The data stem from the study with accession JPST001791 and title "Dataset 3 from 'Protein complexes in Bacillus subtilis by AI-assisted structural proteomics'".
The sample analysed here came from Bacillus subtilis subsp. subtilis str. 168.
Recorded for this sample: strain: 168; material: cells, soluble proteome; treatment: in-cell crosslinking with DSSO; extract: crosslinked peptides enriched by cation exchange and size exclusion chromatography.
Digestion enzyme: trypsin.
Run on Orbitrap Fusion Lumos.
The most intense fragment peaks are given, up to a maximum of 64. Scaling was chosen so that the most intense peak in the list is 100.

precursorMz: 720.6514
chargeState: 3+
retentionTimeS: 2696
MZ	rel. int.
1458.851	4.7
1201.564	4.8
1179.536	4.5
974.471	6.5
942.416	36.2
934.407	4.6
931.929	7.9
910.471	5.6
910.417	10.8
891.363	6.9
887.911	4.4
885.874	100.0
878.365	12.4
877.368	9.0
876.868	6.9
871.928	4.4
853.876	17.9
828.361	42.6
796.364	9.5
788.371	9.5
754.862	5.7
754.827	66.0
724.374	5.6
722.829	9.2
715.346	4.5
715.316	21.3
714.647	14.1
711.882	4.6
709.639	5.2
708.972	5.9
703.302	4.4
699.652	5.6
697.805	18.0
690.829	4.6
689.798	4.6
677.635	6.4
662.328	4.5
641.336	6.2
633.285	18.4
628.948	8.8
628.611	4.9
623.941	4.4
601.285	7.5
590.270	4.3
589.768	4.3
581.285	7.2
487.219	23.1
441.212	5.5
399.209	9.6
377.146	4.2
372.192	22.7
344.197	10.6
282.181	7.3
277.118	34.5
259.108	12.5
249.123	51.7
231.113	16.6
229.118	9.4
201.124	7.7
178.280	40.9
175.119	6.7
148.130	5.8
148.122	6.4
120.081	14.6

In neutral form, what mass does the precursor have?
In daltons, 2158.932, from (m/z − 1.00728) × 3.

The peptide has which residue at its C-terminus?
Arginine, symbol R.

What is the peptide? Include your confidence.
EFIDFNESGM(ox)SVM(ox)ELSHR
Estimated confidence: 0.99
Other contenders: none

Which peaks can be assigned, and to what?
120.081 = imm(F); 175.119 = y1; 201.124 = LS internal; 229.118 = ID internal; 249.123 = a2; 259.108 = b2-H2O; 277.118 = b2; 372.192 = b3-H2O; 377.146 = DFN internal; 399.209 = y3; 487.219 = b4-H2O; 589.768 = y10^2; 590.270 = y10^2 13C; 601.285 = y11-CH4SO^2; 628.611 = y16^3; 628.948 = y16^3 13C; 633.285 = y11^2; 641.336 = y5; 677.635 = y17^3; 697.805 = y12^2; 714.647 = parent-H2O^3; 722.829 = y13-CH4SO^2; 724.374 = y6-CH4SO; 754.827 = y13^2; 788.371 = y6; 796.364 = y14-CH4SO^2; 828.361 = y14^2; 853.876 = y15-CH4SO^2; 876.868 = y15-H2O^2; 877.368 = b7-H2O; 878.365 = b7-NH3; 885.874 = y15^2; 910.417 = y16-CH4SO^2; 910.471 = y8-CH4SO; 942.416 = y16^2; 974.471 = y8; 1201.564 = y11-CH4SO